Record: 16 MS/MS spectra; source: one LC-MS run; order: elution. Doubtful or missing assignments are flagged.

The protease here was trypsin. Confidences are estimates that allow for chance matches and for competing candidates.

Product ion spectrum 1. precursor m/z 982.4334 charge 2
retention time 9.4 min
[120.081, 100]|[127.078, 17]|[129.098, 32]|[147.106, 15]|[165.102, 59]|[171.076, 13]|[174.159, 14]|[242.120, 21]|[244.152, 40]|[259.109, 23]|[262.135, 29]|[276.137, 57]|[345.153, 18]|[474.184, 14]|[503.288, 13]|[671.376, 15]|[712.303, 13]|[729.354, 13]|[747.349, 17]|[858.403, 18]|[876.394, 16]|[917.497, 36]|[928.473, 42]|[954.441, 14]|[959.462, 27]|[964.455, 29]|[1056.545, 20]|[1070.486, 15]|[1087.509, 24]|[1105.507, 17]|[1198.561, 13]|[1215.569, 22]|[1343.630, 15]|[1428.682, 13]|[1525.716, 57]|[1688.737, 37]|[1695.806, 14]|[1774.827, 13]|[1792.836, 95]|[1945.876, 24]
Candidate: FQSEEQQQTED(-18.01)ELQDK
Conf.: less likely
Not ruled out: FQSEEQQQT(-18.01)EDELQDK (less likely); FQSEEQQQTEDE(-18.01)LQDK (less likely); FQSEEQQQTE(-18.01)DELQDK (less likely)
Too few site-determining ions to place the modification firmly.
Fragment matches (first sequence): {"120.081": "F immonium", "259.109": "b2-NH3", "276.137": "b2", "345.153": "b3-H2O", "503.288": "y4", "729.354": "y6", "858.403": "y7", "959.462": "y8", "1070.486": "y9-NH3", "1087.509": "y9", "1198.561": "y10-NH3", "1215.569": "y10", "1343.630": "y11", "1688.737": "y14"}

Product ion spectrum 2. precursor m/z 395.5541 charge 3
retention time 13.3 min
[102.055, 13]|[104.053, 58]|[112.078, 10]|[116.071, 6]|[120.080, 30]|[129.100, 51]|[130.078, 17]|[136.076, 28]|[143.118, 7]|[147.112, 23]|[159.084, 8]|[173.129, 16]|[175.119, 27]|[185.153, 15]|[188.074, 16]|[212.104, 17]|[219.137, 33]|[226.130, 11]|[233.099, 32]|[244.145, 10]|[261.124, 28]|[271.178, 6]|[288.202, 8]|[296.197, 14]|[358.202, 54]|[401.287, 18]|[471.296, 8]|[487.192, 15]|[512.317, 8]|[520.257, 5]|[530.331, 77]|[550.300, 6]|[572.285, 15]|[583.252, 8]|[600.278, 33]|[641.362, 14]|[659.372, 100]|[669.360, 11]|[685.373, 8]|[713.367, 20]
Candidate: YGHELIIPNK selected as M+1
Conf.: almost certain
Fragment matches: {"102.055": "E immonium", "129.100": "y1-H2O", "136.076": "Y immonium", "147.112": "y1", "358.202": "y3", "471.296": "y4", "487.192": "b4", "572.285": "a5", "600.278": "b5", "713.367": "b6"}

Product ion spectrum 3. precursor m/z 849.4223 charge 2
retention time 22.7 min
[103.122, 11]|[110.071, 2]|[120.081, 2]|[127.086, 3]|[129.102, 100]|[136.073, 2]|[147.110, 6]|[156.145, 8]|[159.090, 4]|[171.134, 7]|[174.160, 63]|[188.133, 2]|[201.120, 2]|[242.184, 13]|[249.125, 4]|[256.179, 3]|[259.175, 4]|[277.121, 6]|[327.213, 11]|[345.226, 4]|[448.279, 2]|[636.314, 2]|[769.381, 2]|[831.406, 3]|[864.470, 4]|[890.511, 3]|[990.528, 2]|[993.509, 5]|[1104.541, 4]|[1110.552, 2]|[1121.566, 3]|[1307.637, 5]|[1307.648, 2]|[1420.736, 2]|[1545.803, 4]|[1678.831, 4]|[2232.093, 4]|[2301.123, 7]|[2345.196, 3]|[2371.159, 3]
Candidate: EFLWQEGHTAHLTK selected as M+1
Conf.: highly likely
Fragment matches: {"110.071": "H immonium", "120.081": "F immonium", "129.102": "y1-H2O", "147.110": "y1", "159.090": "W immonium", "249.125": "a2", "277.121": "b2", "864.470": "y8", "993.509": "y9", "1104.541": "y10-NH3", "1121.566": "y10", "1307.648": "y11", "1420.736": "y12"}

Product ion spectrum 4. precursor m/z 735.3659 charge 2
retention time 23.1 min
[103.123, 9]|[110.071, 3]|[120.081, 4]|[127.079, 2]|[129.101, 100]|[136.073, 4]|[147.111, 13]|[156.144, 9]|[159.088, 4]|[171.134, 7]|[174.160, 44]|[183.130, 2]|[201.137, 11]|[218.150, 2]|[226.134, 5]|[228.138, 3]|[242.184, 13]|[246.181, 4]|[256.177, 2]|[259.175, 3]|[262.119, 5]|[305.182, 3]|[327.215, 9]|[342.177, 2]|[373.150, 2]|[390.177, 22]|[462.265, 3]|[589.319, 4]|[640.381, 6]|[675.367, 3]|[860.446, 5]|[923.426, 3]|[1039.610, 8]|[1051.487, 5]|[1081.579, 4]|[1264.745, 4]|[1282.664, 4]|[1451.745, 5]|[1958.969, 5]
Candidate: ADLEDHLEQISAK selected as M+1
Conf.: highly likely
Fragment matches: {"110.071": "H immonium", "129.101": "y1-H2O", "147.111": "y1", "218.150": "y2", "305.182": "y3", "675.367": "y6", "1282.664": "y11"}

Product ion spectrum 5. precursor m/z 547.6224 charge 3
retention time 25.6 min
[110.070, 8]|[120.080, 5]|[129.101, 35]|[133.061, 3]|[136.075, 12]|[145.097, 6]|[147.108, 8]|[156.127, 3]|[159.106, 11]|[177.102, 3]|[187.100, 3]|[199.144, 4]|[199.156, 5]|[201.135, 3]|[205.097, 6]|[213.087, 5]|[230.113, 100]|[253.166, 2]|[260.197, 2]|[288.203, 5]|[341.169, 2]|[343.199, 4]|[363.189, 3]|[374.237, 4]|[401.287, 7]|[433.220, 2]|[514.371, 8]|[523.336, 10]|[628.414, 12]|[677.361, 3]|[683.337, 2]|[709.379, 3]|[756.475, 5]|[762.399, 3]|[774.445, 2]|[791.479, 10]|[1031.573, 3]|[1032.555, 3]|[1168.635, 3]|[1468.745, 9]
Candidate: LKDEQSM(+15.99)YNLIIR selected as M+2
Conf.: highly likely
Fragment matches: {"136.075": "Y immonium", "288.203": "y2", "401.287": "y3", "514.371": "y4", "628.414": "y5", "683.337": "b6-H2O", "774.445": "y6-NH3", "791.479": "y6"}

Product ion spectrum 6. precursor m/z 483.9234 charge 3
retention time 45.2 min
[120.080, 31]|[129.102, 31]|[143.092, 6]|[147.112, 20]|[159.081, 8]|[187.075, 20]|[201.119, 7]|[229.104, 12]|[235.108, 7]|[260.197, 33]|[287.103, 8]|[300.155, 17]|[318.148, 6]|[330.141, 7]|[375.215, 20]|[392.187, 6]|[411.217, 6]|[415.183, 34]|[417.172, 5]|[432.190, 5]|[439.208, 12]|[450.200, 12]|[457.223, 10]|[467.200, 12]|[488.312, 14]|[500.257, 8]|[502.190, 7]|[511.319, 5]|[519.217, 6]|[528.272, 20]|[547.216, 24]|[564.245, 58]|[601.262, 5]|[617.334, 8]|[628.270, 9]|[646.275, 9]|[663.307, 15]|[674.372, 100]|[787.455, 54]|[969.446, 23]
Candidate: FSTNNVIGEIDIK
Conf.: almost certain
Fragment matches: {"120.080": "F immonium", "129.102": "y1-H2O", "147.112": "y1", "235.108": "b2", "260.197": "y2", "300.155": "int. IGE", "318.148": "b3-H2O", "330.141": "int. TNN", "415.183": "int. GEID", "417.172": "int. STNN", "432.190": "b4-H2O", "450.200": "b4", "488.312": "y4", "547.216": "b5-NH3", "564.245": "b5", "646.275": "b6-NH3", "663.307": "b6", "674.372": "y6", "787.455": "y7"}

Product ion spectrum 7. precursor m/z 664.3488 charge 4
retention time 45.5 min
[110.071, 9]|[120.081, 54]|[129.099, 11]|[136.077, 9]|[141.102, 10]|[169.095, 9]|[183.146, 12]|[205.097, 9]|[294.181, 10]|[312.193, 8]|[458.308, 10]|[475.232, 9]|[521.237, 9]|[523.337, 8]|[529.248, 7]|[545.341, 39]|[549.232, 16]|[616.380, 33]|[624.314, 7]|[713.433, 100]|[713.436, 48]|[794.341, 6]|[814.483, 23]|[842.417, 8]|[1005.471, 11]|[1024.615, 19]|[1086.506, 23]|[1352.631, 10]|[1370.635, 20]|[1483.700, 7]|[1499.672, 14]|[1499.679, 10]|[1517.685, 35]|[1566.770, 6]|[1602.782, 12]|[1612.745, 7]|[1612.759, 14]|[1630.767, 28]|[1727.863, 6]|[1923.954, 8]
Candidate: FGTNTEYIHGIHM(+15.99)LPLTPASGLIR
Conf.: highly likely
Fragment matches: {"110.071": "H immonium", "120.081": "F immonium", "136.077": "Y immonium", "205.097": "b2", "294.181": "int. PLT-H2O", "312.193": "int. PLT", "458.308": "y4", "521.237": "b5", "545.341": "y5", "616.380": "y6", "713.433": "y7", "814.483": "y8", "1024.615": "y10", "1352.631": "b12-H2O", "1370.635": "b12", "1499.672": "b13-H2O", "1517.685": "b13", "1566.770": "b14-CH4SO", "1602.782": "a14", "1612.759": "b14-H2O", "1630.767": "b14", "1923.954": "b17-H2O"}

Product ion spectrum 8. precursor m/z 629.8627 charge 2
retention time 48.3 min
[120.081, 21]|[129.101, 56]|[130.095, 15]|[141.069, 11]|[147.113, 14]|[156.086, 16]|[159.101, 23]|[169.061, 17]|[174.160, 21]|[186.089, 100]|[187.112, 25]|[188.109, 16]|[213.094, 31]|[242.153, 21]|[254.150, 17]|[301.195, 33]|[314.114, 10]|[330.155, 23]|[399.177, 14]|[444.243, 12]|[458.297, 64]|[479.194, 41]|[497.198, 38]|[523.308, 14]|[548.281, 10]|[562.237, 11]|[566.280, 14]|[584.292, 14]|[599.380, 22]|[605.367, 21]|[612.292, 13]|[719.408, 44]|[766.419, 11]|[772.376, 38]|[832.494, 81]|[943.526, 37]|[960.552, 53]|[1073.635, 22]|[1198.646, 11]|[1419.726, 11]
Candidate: ANIQLNFPTLK
Conf.: almost certain
Fragment matches: {"120.081": "F immonium", "129.101": "y1-H2O", "147.113": "y1", "169.061": "b2-NH3", "186.089": "b2", "458.297": "y4", "605.367": "y5", "719.408": "y6", "832.494": "y7", "943.526": "y8-NH3", "960.552": "y8", "1073.635": "y9"}

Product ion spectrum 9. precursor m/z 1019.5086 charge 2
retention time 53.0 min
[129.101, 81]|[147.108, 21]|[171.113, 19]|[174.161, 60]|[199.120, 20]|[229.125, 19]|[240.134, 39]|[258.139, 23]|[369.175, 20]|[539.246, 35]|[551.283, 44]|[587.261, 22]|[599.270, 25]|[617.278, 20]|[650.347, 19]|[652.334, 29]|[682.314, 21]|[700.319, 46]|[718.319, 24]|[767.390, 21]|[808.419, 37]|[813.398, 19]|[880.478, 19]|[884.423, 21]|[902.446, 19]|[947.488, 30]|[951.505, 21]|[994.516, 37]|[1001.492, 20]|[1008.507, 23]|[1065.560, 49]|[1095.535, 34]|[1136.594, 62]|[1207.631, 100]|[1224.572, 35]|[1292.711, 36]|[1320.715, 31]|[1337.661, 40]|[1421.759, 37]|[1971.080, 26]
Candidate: PTSTTETIAAASVSAVFEQK
Conf.: highly likely
Fragment matches: {"129.101": "y1-H2O", "171.113": "a2", "369.175": "b4-H2O", "551.283": "y4", "599.270": "b6-H2O", "617.278": "b6", "650.347": "y5", "700.319": "b7-H2O", "718.319": "b7", "767.390": "y15-NH3(2+)", "808.419": "y7", "813.398": "b8-H2O", "902.446": "b9", "994.516": "y9", "1065.560": "y10", "1136.594": "y11", "1207.631": "y12", "1320.715": "y13", "1421.759": "y14"}

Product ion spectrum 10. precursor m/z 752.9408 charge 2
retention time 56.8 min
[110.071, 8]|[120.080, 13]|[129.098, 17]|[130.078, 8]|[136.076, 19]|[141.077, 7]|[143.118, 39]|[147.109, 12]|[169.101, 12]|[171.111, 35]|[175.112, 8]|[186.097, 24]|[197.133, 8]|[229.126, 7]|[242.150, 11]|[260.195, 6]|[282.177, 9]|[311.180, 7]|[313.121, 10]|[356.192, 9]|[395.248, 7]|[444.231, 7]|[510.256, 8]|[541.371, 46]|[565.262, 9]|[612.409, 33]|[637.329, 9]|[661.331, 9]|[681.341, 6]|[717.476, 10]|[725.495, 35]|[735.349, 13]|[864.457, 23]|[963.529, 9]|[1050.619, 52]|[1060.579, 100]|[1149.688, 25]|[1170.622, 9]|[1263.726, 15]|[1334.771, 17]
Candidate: AVANVN(-17.03)DIIAPALIK
Conf.: more likely than not
Fragment matches: {"143.118": "a2", "171.111": "b2", "242.150": "b3", "260.195": "y2", "356.192": "b4", "541.371": "y5", "612.409": "y6", "725.495": "y7", "1050.619": "y10", "1149.688": "y11", "1263.726": "y12", "1334.771": "y13"}

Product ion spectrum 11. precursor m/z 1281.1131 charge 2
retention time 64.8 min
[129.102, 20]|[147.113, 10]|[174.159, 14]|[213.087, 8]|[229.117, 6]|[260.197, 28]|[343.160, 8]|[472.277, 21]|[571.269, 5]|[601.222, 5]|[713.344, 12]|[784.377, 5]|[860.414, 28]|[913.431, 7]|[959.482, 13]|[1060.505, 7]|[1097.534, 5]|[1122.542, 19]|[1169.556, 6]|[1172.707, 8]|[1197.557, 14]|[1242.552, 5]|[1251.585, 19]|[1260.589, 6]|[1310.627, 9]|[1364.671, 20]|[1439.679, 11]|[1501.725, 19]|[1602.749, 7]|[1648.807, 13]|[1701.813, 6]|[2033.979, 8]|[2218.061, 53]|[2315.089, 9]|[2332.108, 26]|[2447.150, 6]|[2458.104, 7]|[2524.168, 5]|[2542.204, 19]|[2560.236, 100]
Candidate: LDNPSGSLEFHLEYVFN(-17.03)GSPDIK
Conf.: more likely than not
Fragment matches: {"129.102": "y1-H2O", "147.113": "y1", "213.087": "int. PD", "229.117": "b2", "260.197": "y2", "343.160": "b3", "472.277": "y4", "571.269": "int. PSGSLE", "713.344": "y7", "784.377": "b8", "860.414": "y8", "913.431": "b9", "959.482": "y9", "1060.505": "b10", "1122.542": "y10", "1169.556": "a11", "1197.557": "b11", "1251.585": "y11", "1310.627": "b12", "1364.671": "y12", "1439.679": "b13", "1501.725": "y13", "1602.749": "b14", "1648.807": "y14", "1701.813": "b15", "2315.089": "y21-H2O"}

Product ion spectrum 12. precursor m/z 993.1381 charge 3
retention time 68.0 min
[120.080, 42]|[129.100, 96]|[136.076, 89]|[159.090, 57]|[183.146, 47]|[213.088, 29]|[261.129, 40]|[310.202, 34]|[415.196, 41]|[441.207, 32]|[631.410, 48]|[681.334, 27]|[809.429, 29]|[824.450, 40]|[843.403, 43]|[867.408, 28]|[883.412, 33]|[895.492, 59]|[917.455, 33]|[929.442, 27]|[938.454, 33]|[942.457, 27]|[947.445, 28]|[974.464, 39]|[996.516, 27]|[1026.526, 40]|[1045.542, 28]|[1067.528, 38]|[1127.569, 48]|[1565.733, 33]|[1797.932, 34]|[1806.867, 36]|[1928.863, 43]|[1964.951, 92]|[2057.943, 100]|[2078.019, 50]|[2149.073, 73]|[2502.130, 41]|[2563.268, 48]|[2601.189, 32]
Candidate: LGQ(+0.98)IDSTSEVYPDIDSQTMASYLNSLK selected as M+1
Conf.: less likely
Not ruled out: LGQIDSTSEVYPDIDSQ(+0.98)TMASYLNSLK selected as M+1 (less likely); LGQIDSTSEVYPDIDSQTMASYLNSLK selected as M+2 (less likely)
The 1 Da shift has two readings: isotope or deamidation.
Fragment matches (first sequence): {"129.100": "y1-H2O", "136.076": "Y immonium", "824.450": "y7", "843.403": "y15(2+)", "883.412": "y16-NH3(2+)", "895.492": "y8", "1026.526": "y9", "1127.569": "y10"}

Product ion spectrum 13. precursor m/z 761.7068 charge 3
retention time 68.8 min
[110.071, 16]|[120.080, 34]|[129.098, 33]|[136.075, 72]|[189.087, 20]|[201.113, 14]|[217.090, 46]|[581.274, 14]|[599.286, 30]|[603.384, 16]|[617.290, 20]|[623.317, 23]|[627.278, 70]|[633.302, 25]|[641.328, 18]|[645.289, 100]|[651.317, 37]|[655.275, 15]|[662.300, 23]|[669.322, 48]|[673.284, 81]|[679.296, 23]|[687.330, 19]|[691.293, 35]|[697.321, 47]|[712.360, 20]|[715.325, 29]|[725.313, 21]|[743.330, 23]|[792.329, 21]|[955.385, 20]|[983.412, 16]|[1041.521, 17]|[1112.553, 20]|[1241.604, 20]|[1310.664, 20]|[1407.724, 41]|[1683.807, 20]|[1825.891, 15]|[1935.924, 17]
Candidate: SEIQAALEEAEASLEHEEGKI
Conf.: more likely than not
Not ruled out: SELQAALEEAEASLEHEEGKI (less likely)
These differ only by I and L, which have the same mass.
Fragment matches (first sequence): {"110.071": "H immonium", "189.087": "a2", "712.360": "y6", "1041.521": "y9", "1112.553": "y10", "1241.604": "y11", "1683.807": "y15", "1825.891": "y17", "1935.924": "y18-H2O"}

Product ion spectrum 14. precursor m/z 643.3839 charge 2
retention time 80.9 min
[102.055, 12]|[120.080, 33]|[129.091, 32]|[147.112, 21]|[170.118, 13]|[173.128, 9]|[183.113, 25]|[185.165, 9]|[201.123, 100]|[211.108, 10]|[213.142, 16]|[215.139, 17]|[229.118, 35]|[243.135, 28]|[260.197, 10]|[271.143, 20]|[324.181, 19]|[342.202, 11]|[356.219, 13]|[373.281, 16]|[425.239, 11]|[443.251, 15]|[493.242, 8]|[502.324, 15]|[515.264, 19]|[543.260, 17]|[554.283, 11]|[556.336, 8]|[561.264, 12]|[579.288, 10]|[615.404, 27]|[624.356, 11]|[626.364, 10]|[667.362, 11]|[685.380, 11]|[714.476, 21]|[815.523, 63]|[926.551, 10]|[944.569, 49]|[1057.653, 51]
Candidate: EVLETVLELIK
Conf.: almost certain
Fragment matches: {"102.055": "a1", "147.112": "y1", "201.123": "a2", "211.108": "b2-H2O", "215.139": "int. LE-CO", "229.118": "b2", "243.135": "int. LE", "260.197": "y2", "342.202": "b3", "356.219": "int. LEL", "373.281": "y3", "443.251": "int. VLET", "502.324": "y4", "554.283": "b5-H2O", "615.404": "y5", "714.476": "y6", "815.523": "y7", "926.551": "y8-H2O", "944.569": "y8", "1057.653": "y9"}

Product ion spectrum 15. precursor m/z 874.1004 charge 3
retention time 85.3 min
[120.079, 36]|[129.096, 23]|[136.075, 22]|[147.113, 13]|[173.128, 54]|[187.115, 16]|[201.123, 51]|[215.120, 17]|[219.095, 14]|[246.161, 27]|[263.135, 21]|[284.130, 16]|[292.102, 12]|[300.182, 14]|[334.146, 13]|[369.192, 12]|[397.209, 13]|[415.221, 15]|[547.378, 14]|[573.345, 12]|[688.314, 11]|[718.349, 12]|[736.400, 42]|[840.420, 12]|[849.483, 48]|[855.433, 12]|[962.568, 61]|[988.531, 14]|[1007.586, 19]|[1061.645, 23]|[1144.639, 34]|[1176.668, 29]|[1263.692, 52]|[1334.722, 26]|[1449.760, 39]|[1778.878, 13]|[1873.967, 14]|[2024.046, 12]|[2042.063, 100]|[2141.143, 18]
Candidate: GSM(+15.99)ADVPADLMEQIHGLETLFTVK selected as M+2
Conf.: about even
Fragment matches: {"120.079": "F immonium", "147.113": "y1", "292.102": "b3", "397.209": "int. PADL", "1007.586": "y9", "1144.639": "y10", "1873.967": "y16", "2024.046": "y18-H2O", "2042.063": "y18", "2141.143": "y19"}

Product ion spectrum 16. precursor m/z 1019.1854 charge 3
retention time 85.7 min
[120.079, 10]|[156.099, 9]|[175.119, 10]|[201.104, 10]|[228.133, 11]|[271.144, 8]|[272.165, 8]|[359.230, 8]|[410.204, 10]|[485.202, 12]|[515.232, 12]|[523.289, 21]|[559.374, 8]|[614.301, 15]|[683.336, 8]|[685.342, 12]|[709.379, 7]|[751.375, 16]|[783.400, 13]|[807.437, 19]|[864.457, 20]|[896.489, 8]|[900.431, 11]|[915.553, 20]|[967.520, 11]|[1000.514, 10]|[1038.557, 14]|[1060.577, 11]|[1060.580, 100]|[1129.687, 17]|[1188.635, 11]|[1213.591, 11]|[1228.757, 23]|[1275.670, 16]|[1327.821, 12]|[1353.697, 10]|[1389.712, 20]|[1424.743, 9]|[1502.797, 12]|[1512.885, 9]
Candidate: TIAEFAEDLPVSVDQLIAELSTYSDLSK selected as M+1
Conf.: about even
Fragment matches: {"120.079": "F immonium", "900.431": "y8", "1213.591": "y11"}